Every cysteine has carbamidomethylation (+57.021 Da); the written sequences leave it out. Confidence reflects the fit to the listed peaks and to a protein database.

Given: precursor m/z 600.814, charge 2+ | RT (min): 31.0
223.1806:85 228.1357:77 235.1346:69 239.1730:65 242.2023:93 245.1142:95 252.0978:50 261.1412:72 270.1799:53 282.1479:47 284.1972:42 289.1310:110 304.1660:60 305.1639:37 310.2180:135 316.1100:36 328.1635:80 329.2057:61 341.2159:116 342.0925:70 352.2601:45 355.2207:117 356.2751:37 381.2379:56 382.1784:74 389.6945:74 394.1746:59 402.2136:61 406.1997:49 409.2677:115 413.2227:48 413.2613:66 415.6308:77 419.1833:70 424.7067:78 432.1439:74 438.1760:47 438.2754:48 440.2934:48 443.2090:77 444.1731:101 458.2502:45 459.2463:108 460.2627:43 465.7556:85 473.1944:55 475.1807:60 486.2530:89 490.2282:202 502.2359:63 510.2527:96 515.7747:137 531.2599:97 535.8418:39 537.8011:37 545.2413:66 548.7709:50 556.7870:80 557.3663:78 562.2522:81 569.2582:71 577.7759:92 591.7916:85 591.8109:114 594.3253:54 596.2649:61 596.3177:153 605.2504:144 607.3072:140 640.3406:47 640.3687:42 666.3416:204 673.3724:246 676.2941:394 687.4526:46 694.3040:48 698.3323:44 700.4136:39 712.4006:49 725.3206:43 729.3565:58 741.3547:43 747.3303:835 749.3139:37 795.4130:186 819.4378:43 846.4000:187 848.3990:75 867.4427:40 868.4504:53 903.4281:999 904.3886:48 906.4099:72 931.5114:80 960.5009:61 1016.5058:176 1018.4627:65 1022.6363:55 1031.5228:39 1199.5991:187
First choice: ALLGVAADADER (prob. 99%)
Theoretical neutral mass: 1199.6146 Da | Residues whose order the peaks leave open: A1-L2, A9-D10, E11-R12
Fragment assignments: 304.1660 = y2 | 490.2282 = y4 | 605.2504 = y5 | 676.2941 = y6 | 747.3303 = y7 | 846.4000 = y8 | 903.4281 = y9 | 1016.5058 = y10 | 443.2090 = y9-H2O^2+ | 556.7870 = y11-NH3^2+ | 591.8109 = parent-H2O^2+ | 228.1357 = int GVA | 284.1972 = int LLG

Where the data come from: Taxonomy: Caulobacter vibrioides NA1000. Recorded for this sample: strain: NA1000; material: whole cells. The proteins had been digested by trypsin. Mass spectrometer used: timsTOF Pro.